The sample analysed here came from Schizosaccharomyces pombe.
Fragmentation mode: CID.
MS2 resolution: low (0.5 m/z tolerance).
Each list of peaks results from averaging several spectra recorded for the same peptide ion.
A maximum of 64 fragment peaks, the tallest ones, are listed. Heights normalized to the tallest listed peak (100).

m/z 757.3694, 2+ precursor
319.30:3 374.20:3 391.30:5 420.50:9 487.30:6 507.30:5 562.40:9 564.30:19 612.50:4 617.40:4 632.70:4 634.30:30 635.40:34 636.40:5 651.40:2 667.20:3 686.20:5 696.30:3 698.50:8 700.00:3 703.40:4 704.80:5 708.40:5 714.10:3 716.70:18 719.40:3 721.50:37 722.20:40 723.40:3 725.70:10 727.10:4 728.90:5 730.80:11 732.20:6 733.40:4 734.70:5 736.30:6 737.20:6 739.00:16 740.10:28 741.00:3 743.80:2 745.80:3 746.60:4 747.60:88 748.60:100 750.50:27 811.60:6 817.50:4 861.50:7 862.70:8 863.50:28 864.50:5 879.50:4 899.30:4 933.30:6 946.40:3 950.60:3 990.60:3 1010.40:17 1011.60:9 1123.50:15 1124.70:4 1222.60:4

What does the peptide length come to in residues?
Peptide length = 14 residues.

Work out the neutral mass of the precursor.
Computed: 1512.724 Da. Method: (m/z − 1.00728) × 2.

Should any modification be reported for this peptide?
Yes. Mods: oxidation on M5.

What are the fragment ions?
y3 +GSR = 319.30, y4 +T = 420.50, y5 +S = 507.30, y6 +G = 564.30, y7 +A = 635.40, y8 +D = 750.50, y9 +I = 863.50, y10 +M(+15.99) = 1010.40, y11 +L = 1123.50, y11++ = 562.40, y12 +V = 1222.60, b3 +QYV = 391.30, b5 +LM(+15.99) = 651.40, b7 +ID = 879.50, b8 +A = 950.60, y7-H2O = 617.40, b3-NH3 = 374.20, b4-NH3 = 487.30, b5-NH3 = 634.30, b6-H2O = 746.60, b6-NH3 = 747.60, b7-H2O = 861.50, b9-NH3 = 990.60, precursor-H2O++ = 748.60, y7 isotope = 636.40, y9 isotope = 864.50, y10 isotope = 1011.60, y11 isotope = 1124.70

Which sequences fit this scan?
#1 QYVLM(+15.99)IDAGSTGSR: 99%